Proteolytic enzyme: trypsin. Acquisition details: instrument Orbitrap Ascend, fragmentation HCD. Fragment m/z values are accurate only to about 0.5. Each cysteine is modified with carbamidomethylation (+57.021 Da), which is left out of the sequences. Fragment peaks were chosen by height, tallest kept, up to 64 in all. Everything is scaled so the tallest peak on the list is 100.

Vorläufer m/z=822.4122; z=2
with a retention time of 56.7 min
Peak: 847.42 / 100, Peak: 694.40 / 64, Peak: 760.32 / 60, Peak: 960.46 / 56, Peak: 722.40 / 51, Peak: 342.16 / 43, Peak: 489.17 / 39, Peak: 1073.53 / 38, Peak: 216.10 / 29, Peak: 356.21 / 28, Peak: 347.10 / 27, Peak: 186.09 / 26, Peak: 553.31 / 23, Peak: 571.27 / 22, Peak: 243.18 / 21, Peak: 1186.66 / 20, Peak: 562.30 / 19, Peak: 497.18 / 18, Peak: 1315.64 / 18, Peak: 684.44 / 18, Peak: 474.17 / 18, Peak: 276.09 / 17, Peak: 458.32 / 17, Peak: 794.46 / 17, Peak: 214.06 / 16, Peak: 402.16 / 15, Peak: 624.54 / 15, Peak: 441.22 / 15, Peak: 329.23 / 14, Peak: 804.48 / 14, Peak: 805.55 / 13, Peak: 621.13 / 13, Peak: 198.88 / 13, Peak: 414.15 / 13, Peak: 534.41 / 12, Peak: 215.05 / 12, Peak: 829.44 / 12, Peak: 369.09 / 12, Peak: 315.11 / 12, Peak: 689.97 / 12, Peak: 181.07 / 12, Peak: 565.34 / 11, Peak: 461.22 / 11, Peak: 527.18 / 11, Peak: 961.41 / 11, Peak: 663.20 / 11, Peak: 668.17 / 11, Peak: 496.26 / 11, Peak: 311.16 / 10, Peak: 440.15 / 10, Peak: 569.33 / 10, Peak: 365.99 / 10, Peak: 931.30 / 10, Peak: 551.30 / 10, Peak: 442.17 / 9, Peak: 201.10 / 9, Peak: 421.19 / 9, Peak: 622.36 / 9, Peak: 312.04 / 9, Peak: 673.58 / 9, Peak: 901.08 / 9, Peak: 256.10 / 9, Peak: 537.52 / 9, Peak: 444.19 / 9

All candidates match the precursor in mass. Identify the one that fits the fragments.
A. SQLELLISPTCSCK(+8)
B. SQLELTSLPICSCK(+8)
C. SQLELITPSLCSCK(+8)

Option: A; peptide: SQLELLISPTCSCK(+8).

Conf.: 99%
Interpreted peaks: y7 at 847.42, y6 at 760.32, y8 at 960.46, y9 at 1073.53, b2 at 216.10, b5-H2O at 553.31, b5 at 571.27, y10 at 1186.66, y4 at 562.30, y11 at 1315.64, b6 at 684.44, b4 at 458.32, y3 at 402.16, b4-NH3 at 441.22, b3 at 329.23, y2 at 315.11, y8+i at 961.41, y5 at 663.20, b3-H2O at 311.16, b4-H2O at 440.15, y9^2 at 537.52